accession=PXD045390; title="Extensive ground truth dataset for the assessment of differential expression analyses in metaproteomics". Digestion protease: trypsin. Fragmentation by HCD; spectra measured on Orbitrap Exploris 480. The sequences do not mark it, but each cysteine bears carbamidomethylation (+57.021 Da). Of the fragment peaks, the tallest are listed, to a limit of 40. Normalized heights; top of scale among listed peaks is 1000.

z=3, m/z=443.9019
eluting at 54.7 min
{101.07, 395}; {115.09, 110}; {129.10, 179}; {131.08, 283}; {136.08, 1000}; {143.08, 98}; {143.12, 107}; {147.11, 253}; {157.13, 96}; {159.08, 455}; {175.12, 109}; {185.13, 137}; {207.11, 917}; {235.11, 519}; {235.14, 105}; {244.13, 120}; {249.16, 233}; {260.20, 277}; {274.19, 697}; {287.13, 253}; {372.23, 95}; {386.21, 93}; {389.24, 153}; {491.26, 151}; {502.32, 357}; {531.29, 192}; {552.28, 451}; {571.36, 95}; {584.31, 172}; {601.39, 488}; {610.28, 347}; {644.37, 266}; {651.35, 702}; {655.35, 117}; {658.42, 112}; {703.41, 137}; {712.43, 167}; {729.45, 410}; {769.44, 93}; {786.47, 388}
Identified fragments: y1-18 at 129.10, y1 at 147.11, b6 at 584.31, b7 at 655.35
Best hit: ARDVAAAAAAWEK
Reliability: moderate
Apparently also in the isolation window: TGQVIELK/2 at m/z 444.27, with b2 at 159.08, y2 at 260.20, b3 at 287.13, b4 at 386.21, y3 at 389.24, y4 at 502.32, y5 at 601.39, y6 at 729.45, y7 at 786.47